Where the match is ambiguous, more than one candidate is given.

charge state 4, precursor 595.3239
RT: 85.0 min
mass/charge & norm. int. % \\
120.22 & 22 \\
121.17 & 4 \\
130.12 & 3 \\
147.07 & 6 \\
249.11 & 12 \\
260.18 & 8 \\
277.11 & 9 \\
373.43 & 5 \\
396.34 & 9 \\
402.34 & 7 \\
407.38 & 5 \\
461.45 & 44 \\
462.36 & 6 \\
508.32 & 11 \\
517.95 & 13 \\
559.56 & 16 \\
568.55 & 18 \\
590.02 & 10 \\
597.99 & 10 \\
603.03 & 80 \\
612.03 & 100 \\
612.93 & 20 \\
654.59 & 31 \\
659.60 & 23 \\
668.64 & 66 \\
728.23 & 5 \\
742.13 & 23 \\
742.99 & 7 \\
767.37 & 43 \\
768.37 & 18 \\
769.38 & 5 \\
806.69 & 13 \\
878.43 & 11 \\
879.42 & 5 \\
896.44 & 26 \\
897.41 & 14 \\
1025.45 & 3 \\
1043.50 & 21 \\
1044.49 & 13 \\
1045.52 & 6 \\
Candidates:
- RPRPLSVDLTSIFESGDTFLK [99%]
Modifications: none
Formula: C107H172N28O33
Precursor mass error: +1.0 ppm
Bond coverage: 11 of 20
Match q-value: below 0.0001
Organism: Mus musculus
Assignments: 147.07 = y1; 260.18 = y2; 407.38 = y3; 508.32 = y4; 767.37 = y7; 896.44 = y8; 1043.50 = y9; 461.45 = b8(2+); 517.95 = b9(2+); 568.55 = b10(2+); 612.03 = b11(2+); 668.64 = b12(2+); 742.13 = b13(2+); 806.69 = b14(2+); 130.12 = y1-NH3; 1025.45 = y9-H2O; 559.56 = b10-H2O(2+); 603.03 = b11-H2O(2+); 659.60 = b12-H2O(2+); 878.43 = b16(2+) or y8-H2O; 120.22 = imm(F); 768.37 = y7 iso1; 897.41 = y8 iso1; 1044.49 = y9 iso1

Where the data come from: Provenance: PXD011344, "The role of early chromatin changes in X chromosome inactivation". Sample source (organism): Mus musculus. Cleaved with trypsin. Tandem mass spectra were obtained on Orbitrap Fusion by means of HCD fragmentation. Expect fragment mass errors of up to 0.5 m/z.